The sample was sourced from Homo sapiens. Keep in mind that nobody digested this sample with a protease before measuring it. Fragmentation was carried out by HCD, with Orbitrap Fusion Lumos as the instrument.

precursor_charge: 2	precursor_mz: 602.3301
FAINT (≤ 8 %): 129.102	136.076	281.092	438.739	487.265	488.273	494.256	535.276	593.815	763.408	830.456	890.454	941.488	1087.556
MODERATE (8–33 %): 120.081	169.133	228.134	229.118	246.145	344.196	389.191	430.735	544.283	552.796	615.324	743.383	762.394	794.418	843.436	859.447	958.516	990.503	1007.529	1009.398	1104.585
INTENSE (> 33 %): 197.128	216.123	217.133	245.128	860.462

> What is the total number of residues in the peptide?
A total of 10 residues.

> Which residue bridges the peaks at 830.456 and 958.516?
A gap of 128.060 fits glutamine (Q), residue mass 128.059.

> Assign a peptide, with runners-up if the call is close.
VPFPKNFQQV
Certainty: very strong, 99%

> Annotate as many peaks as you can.
246.145 [y2] | 763.408 [y6] | 860.462 [y7] | 430.735 [y7^2] | 1007.529 [y8] | 1104.585 [y9] | 552.796 [y9^2] | 197.128 [b2] | 344.196 [b3] | 830.456 [b7] | 958.516 [b8] | 228.134 [y2-H2O] | 229.118 [y2-NH3] | 843.436 [y7-NH3] | 990.503 [y8-NH3] | 1087.556 [y9-NH3] | 544.283 [y9-NH3^2] | 941.488 [b8-NH3] | 535.276 [b9-NH3^2] | 169.133 [a2] | 593.815 [prec-NH3^2] | 217.133 [internal-PF-CO] | 245.128 [internal-PF] | 487.265 [internal-FPKN] | 615.324 [internal-PKNFQ] | 743.383 [internal-PKNFQQ] | 120.081 [Imm-F]

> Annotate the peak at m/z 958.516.
Ion: b8. m/z: 958.516. Corresponds to the first 8 residues (VPFPKNFQ), charge 1+.

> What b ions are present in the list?
b2, b3, b7 and b8.

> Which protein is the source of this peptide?
MOB kinase activator 3C (MOB3C, Q70IA8), residues 141 to 150.